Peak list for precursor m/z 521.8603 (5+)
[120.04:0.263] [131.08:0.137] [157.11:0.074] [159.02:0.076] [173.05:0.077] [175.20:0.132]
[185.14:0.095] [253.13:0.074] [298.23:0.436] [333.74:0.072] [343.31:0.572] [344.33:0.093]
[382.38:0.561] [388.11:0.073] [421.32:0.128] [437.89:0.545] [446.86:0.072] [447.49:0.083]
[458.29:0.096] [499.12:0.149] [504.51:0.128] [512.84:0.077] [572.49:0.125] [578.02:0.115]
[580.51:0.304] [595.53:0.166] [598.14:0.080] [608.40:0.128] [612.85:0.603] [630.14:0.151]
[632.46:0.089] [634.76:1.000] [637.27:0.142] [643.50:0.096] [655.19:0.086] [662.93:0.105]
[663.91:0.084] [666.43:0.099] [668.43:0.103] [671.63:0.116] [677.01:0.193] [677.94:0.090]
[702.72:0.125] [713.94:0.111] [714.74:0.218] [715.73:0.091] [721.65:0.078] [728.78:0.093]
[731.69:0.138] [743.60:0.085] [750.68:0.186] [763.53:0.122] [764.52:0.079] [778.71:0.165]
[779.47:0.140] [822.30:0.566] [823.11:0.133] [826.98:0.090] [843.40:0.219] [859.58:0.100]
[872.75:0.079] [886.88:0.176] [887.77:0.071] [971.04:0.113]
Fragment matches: y1 175.20, y3 343.31, y4 458.29, y5 595.53, y5^2 298.23, y6 666.43, y6^2 333.74, y7 763.53, y7^2 382.38, y16^3 612.85, b2 159.02, b11^2 578.02, b13^2 677.01, b14^2 750.68, y1-18 157.11, a2 131.08, y9^2 or b10-18^2 504.51, imm(F) 120.04
Best candidate: ASETGRPARVEPTFVDEPAHDPAR, very strong
Mods: none
Chemical formula: C111H173N35O38
Error: -1.1 ppm
Bonds covered: 11 of 23
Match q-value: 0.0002
Precursor neutral mass: 2604.265 Da
Order not shown by the fragments: A1-S2, E3-A8, R9-E11, P12-T13, V15-E17, P22-A23

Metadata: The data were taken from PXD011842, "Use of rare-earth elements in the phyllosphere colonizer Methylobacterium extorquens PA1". The sample was taken from Methylorubrum extorquens PA1. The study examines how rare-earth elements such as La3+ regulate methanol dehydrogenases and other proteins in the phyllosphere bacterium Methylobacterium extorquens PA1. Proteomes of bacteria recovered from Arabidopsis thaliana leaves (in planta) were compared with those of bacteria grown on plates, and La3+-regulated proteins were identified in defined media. Conditions of this sample: strain: PA1; material: bacterial cells. Protein cleavage by trypsin. Mass spectrometer: Orbitrap Fusion. Fragmentation method: HCD. Fragment masses are of low resolution, good to about 0.5 m/z.